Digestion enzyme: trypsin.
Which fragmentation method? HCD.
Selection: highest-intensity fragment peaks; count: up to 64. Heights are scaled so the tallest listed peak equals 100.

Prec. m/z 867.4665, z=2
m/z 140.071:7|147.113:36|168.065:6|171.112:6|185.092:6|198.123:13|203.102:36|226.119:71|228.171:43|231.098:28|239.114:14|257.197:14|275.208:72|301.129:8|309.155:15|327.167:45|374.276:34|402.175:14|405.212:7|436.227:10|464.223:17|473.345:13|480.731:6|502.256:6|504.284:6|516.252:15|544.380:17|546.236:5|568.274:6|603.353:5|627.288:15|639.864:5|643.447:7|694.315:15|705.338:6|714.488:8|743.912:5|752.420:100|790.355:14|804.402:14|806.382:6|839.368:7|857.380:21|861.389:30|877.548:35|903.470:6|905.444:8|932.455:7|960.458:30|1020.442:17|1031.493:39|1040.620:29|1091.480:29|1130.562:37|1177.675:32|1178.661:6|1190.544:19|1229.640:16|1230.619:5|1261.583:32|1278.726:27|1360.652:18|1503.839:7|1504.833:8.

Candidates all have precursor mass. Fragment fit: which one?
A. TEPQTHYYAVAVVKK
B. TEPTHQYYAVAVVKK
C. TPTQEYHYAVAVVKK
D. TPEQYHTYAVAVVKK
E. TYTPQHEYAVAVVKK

Answer: A

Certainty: secure
Marked peaks:
147.11,y1
171.11,int(AV)
198.12,int(PQ-CO)
203.10,a2
226.12,int(PQ)
228.17,int(VK)
231.10,b2
239.11,int(TH)
257.20,y2-H2O
275.21,y2
301.13,int(HY)
309.16,int(PQT-H2O)
327.17,int(PQT)
374.28,y3
402.18,int(THY)
405.21,int(YAVA)
464.22,int(PQTH)
473.35,y4
544.38,y5
627.29,int(PQTHY)
639.86,y11++
643.45,y6
694.32,b6
714.49,y7
743.91,y13-NH3++
752.42,y13++
790.36,int(PQTHYY)
839.37,b7-H2O
857.38,b7
877.55,y8
1020.44,b8
1040.62,y9
1091.48,b9
1177.68,y10
1190.54,b10
1261.58,b11
1278.73,y11
1360.65,b12
1503.84,y13
1504.83,y13 iso1